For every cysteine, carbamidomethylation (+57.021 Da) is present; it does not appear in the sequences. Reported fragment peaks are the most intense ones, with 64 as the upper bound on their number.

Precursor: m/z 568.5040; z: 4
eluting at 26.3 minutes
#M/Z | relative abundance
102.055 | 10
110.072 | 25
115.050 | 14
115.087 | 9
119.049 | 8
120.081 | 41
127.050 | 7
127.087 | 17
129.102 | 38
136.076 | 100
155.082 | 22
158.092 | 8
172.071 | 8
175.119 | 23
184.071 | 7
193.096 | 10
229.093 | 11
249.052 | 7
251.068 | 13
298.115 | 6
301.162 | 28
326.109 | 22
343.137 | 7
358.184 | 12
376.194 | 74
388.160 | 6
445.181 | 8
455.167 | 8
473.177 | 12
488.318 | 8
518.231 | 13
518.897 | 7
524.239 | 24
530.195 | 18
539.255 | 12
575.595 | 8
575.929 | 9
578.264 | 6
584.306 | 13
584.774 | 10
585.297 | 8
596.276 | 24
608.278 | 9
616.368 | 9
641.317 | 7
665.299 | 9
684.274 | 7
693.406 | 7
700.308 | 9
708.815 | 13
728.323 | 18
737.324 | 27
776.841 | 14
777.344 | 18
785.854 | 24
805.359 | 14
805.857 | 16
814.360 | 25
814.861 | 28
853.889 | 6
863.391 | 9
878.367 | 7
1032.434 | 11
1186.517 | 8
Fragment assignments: 175.12 y1; 376.19 y4; 539.26 y5; 596.28 y6; 608.28 y12(2+); 665.30 y13(2+); 785.85 y16(2+); 524.24 y16(3+); 814.36 y17(2+); 575.60 y18(3+); 115.05 b2; 172.07 b3; 229.09 b4; 343.14 b5; 708.82 b16(2+); 737.32 b17(2+); 158.09 y1-NH3; 301.16 y3-H2O; 358.18 y4-H2O; 578.26 y6-H2O; 776.84 y16-H2O(2+); 777.34 y16-NH3(2+); 805.36 y17-H2O(2+); 805.86 y17-NH3(2+); 853.89 y18-H2O(2+); 326.11 b5-NH3; 473.18 b6-NH3; 530.20 b7-NH3; 684.27 b9-NH3; 700.31 b16-NH3(2+); 728.32 b17-H2O(2+); 127.09 internal GP-CO; 155.08 internal GP; 120.08 imm. F; 136.08 imm. Y; 575.93 y18(3+) iso1; 814.86 y17(2+) iso1
Top hit: GGGGNFGPGPGSNFRGGSDGYGSGR
P(correct): 99%
Calculated mass: 2269.9849 Da | Intensity explained: 73% | Bonds covered: 15 of 24 | Protein: Heterogeneous nuclear ribonucleoproteins A2/B1 (HNRNPA2B1, P22626) | Protein positions: 214-238 | Order not shown by the fragments: F6-G7, P10-S12, F14-G16, S18-D19, G22-G24

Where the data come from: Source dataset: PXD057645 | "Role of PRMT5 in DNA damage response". Organism of origin: Homo sapiens. Digestion: trypsin. Acquired on Orbitrap Exploris 240 with HCD.